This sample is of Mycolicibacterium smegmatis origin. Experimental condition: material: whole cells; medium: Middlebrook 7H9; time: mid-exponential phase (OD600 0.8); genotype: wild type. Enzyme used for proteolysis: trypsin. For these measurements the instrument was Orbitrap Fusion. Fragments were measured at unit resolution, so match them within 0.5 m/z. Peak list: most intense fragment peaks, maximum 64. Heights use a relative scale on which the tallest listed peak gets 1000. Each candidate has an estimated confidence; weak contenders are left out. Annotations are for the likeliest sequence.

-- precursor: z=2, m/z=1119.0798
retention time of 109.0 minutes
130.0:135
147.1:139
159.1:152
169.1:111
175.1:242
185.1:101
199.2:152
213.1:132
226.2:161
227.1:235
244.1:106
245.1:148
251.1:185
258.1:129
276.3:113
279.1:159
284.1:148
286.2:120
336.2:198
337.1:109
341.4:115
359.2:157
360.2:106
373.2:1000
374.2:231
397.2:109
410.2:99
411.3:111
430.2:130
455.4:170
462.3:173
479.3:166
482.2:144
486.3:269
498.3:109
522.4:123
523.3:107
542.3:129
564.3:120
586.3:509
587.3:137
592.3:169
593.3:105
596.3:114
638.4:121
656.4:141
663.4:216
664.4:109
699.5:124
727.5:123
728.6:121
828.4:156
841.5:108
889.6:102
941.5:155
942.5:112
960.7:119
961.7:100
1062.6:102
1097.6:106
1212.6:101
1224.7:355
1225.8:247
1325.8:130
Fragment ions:
mz,ion
373.2,y3+
486.3,y4+
374.2,y3+ 13C
663.4,y12++
336.2,b3+
251.1,a2+
279.1,b2+
147.1,y1+
130.0,y1-NH3+
1325.8,y12+
258.1,y2-H2O+
276.3,y2+
841.5,b8+
1212.6,y11+
Possible sequences:
#1 MFGFTAADALGQSLDLIIPEK (prob. 90%)
PTMs: none
Chemical formula: C102H161N23O31S
Calculated monoisotopic mass: 2236.1450 Da
Precursor mass error: +0.0 ppm
Share of listed intensity explained: 30%
Bond coverage: 9 of 20
Precursor neutral mass: 2236.145 Da